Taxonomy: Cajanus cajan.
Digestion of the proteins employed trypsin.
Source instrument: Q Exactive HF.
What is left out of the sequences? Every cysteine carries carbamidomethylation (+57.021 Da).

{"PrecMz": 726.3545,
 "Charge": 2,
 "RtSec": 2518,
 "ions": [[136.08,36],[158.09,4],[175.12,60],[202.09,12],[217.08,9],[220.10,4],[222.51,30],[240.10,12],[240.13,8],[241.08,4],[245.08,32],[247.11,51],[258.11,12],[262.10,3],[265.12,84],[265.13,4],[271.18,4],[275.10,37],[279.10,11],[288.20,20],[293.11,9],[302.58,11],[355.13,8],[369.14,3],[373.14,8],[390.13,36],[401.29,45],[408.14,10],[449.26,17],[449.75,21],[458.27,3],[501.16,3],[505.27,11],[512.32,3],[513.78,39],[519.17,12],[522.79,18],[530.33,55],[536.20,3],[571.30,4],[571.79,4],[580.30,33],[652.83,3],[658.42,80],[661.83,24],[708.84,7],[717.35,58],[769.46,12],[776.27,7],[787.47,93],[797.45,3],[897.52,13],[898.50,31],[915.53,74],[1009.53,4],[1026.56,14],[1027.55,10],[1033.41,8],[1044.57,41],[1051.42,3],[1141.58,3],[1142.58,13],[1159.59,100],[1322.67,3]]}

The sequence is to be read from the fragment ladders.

A precursor at m/z 726.3545 with charge 2+ means a neutral mass of 1450.694 Da.

y ladder, starting at 19.018 for water plus a proton, read from the C-terminus:
y1 175.12: +156.10 = R
y2 288.20: +113.08 = L/I
y3 401.29: +113.09 = L/I
y4 530.33: +129.04 = E
y5 658.42: +128.09 = K
y6 787.47: +129.05 = E
y7 915.53: +128.06 = Q
y8 1044.57: +129.04 = E
y9 1159.59: +115.02 = D
y10 1322.67: +163.08 = Y
MH+ - last y ion: 129.03 = E

b ladder as read from the N-terminus, with a proton (1.007) as the base:
b2 293.11: +292.10 = possibly E + Y (order not shown)
b3 408.14: +115.03 = D
b 1051.42: +643.28 = residues not identified by this step
The whole peptide (MH+ - H2O) lies 382.27 above the last b ion, matching residues not identified by this step

EYDEQEKELIR, calculated mass 1450.694 Da, is the peptide that was matched. The masses do not tell L from I, so that choice is not read from the ladders.

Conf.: 0.99
Fragment ions:
  175.12 y1 +R
  288.20 y2 +I
  401.29 y3 +L
  530.33 y4 +E
  658.42 y5 +K
  787.47 y6 +E
  915.53 y7 +Q
  458.27 y7++
  1044.57 y8 +E
  522.79 y8++
  1159.59 y9 +D
  580.30 y9++
  1322.67 y10 +Y
  661.83 y10++
  293.11 b2 +EY
  408.14 b3 +D
  1051.42 b8
  158.09 y1-NH3
  271.18 y2-NH3
  512.32 y4-H2O
  769.46 y6-H2O
  897.52 y7-H2O
  898.50 y7-NH3
  449.26 y7-H2O++
  449.75 y7-NH3++
  1026.56 y8-H2O
  1027.55 y8-NH3
  513.78 y8-H2O++
  1141.58 y9-H2O
  1142.58 y9-NH3
  571.30 y9-H2O++
  571.79 y9-NH3++
  652.83 y10-H2O++
  275.10 b2-H2O
  390.13 b3-H2O
  519.17 b4-H2O
  776.27 b6-H2O
  1033.41 b8-H2O
  265.12 a2
  717.35 parent-H2O++
  217.08 internal DE-CO
  240.10 internal EQ-H2O
  245.08 internal DE
  258.11 internal EQ
  279.10 internal YD
  355.13 internal DEQ-H2O
  373.14 internal DEQ
  536.20 internal YDEQ
  136.08 Y immonium